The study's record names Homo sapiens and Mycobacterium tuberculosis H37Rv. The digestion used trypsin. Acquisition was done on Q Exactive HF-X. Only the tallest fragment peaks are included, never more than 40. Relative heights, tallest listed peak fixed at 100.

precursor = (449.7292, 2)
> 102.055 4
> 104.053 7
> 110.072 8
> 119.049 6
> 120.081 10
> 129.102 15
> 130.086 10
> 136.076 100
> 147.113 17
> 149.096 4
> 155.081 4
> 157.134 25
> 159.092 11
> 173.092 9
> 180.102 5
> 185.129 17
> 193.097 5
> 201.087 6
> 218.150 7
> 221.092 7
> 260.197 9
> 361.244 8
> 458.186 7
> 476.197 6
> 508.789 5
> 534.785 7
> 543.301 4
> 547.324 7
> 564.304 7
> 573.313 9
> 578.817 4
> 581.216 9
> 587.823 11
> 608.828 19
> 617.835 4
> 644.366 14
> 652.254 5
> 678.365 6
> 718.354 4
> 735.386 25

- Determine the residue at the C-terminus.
  K = lysine.

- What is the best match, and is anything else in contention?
  YGMWTIK, 0.99

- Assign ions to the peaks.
  - 104.053: immonium M
- 129.102: y1-H2O
- 130.086: y1-NH3
- 136.076: immonium Y
- 147.113: y1
- 159.092: immonium W
- 193.097: a2
- 221.092: b2
- 260.197: y2
- 361.244: y3
- 476.197: internal GMWT
- 547.324: y4
- 678.365: y5
- 718.354: y6-NH3
- 735.386: y6

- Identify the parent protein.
  Complement C5 (C5, P01031, Homo sapiens), residues 196 to 202.

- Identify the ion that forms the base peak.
  Peak at m/z 136.076, assigned immonium Y: the immonium ion of tyrosine.

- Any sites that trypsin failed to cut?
  No.

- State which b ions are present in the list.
  b2.